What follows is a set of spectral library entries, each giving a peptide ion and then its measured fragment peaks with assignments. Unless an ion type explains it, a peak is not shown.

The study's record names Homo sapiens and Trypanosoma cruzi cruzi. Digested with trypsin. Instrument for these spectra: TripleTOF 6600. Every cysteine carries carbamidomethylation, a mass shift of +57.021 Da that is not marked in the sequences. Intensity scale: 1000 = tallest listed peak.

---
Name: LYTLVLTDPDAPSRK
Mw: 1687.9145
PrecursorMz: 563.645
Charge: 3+
mz_values: [136.0750, 249.1610, 277.1536, 378.1989, 487.2934, 558.3337, 706.8901, 770.4179, 885.4418, 986.4886, 1099.5685, 1198.6263]
intensity_values: [537, 1000, 471, 266, 443, 669, 265, 464, 329, 583, 744, 352]
ion: ["imm(Y)", "a2+", "b2+", "b3+", "y4+", "y5+", "y13++", "y7+", "y8+", "y9+", "y10+", "y11+"]
Est. probability: 99%